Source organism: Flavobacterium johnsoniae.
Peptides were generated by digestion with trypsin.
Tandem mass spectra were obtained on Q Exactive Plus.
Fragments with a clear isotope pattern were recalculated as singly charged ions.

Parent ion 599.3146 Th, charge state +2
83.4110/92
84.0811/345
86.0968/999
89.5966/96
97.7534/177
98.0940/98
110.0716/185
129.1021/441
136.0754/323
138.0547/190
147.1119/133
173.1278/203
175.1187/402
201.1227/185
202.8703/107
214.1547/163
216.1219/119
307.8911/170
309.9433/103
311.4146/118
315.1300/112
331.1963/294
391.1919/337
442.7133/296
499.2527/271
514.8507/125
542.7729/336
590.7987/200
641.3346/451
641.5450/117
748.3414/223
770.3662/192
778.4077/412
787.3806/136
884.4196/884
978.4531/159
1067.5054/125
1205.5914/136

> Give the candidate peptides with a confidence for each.
LSINEHISER
Confidence: high, 99%

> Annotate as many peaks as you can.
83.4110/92 ?
84.0811/345 ?
86.0968/999 L/I immonium
89.5966/96 ?
97.7534/177 ?
98.0940/98 ?
110.0716/185 H immonium
129.1021/441 ?
136.0754/323 ?
138.0547/190 ?
147.1119/133 ?
173.1278/203 a2
175.1187/402 y1
201.1227/185 b2
202.8703/107 ?
214.1547/163 ?
216.1219/119 ?
307.8911/170 ?
309.9433/103 ?
311.4146/118 ?
315.1300/112 ?
331.1963/294 ?
391.1919/337 y3
442.7133/296 y7^2+
499.2527/271 y8^2+
514.8507/125 ?
542.7729/336 y9^2+
590.7987/200 p-NH3^2+
641.3346/451 y5
641.5450/117 ?
748.3414/223 ?
770.3662/192 ?
778.4077/412 ?
787.3806/136 ?
884.4196/884 y7
978.4531/159 ?
1067.5054/125 y9-NH3
1205.5914/136 ?

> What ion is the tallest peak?
Identity of m/z 86.0968: L/I immonium - the immonium ion of leucine or isoleucine.

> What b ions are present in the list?
b2.

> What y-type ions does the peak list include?
y1, y3, y5, y7, y8 and y9.